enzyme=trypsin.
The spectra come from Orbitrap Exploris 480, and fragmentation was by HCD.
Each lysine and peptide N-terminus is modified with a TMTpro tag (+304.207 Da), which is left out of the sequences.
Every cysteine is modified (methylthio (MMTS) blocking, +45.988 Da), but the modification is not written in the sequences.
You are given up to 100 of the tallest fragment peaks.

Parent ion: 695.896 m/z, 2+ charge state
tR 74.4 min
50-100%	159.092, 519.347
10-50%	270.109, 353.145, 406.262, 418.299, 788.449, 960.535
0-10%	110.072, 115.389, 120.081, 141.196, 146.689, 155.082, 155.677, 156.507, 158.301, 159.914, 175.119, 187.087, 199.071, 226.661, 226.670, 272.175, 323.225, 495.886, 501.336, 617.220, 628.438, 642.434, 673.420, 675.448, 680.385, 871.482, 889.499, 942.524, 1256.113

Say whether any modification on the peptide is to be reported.
Modifications to report: none.

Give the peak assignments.
155.082 -> internal-PG; 159.092 -> imm(W); 270.109 -> internal-PGD; 406.262 -> b1; 501.336 -> b2-H2O; 519.347 -> b2; 673.420 -> b4; 788.449 -> b5; 871.482 -> b6-H2O; 889.499 -> b6; 942.524 -> b7-H2O; 960.535 -> b7

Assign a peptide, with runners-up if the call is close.
TIPGDTAWLL (0.99)

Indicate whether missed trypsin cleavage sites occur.
None were missed.

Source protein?
Alanine--tRNA ligase, cytoplasmic (AARS1, P49588), residues 405 to 414.